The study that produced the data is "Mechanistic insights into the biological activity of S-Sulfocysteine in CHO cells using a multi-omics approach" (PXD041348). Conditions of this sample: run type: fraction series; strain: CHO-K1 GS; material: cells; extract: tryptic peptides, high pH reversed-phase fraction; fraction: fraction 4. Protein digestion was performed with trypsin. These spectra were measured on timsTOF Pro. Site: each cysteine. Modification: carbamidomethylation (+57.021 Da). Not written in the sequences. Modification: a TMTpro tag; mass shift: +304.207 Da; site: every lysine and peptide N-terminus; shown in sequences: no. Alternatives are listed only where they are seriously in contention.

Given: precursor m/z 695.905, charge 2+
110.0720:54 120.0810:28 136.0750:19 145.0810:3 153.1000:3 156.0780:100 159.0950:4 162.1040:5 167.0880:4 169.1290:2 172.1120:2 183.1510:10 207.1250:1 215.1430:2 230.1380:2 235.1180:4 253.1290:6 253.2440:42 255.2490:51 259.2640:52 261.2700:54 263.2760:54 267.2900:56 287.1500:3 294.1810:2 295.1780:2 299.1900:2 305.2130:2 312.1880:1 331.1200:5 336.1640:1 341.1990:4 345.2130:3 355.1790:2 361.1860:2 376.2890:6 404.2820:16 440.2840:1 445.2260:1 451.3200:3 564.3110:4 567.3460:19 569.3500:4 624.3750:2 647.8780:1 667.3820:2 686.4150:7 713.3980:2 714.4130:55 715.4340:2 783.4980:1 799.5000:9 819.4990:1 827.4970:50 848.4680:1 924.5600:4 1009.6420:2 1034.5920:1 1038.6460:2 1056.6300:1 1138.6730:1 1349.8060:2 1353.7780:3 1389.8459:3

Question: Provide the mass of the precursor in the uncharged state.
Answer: 1389.795 Da = 2 × (m/z − 1.00728).

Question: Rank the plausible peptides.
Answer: VYFLPITPH, probability 99%

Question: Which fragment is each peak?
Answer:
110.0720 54 Imm-H
120.0810 28 Imm-F
136.0750 19 Imm-Y
145.0810 3 unassigned
153.1000 3 unassigned
156.0780 100 y1
159.0950 4 unassigned
162.1040 5 unassigned
167.0880 4 unassigned
169.1290 2 unassigned
172.1120 2 unassigned
183.1510 10 unassigned
207.1250 1 unassigned
215.1430 2 unassigned
230.1380 2 unassigned
235.1180 4 y2-18
253.1290 6 y2
253.2440 42 unassigned
255.2490 51 unassigned
259.2640 52 unassigned
261.2700 54 unassigned
263.2760 54 unassigned
267.2900 56 unassigned
287.1500 3 unassigned
294.1810 2 unassigned
295.1780 2 unassigned
299.1900 2 unassigned
305.2130 2 intact tag
312.1880 1 unassigned
331.1200 5 unassigned
336.1640 1 y3-18
341.1990 4 unassigned
345.2130 3 unassigned
355.1790 2 unassigned
361.1860 2 unassigned
376.2890 6 a1
404.2820 16 b1
440.2840 1 unassigned
445.2260 1 unassigned
451.3200 3 unassigned
564.3110 4 y5
567.3460 19 b2
569.3500 4 unassigned
624.3750 2 unassigned
647.8780 1 unassigned
667.3820 2 unassigned
686.4150 7 a3
713.3980 2 unassigned
714.4130 55 b3
715.4340 2 unassigned
783.4980 1 unassigned
799.5000 9 a4
819.4990 1 unassigned
827.4970 50 b4
848.4680 1 unassigned
924.5600 4 b5
1009.6420 2 unassigned
1034.5920 1 unassigned
1038.6460 2 unassigned
1056.6300 1 unassigned
1138.6730 1 b7
1349.8060 2 unassigned
1353.7780 3 unassigned
1389.8459 3 unassigned

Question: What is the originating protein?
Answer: Multifunctional protein CAD (Cad, A0A9J7GDP4), residues 450 to 458; number of other genes with the same peptide: 1.

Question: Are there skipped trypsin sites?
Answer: No missed cleavages.

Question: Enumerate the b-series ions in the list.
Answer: b1, b2, b3, b4, b5 and b7.

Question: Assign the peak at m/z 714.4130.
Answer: mz=714.4130; ion=b3; description=the first 3 residues (VYF), charge 1+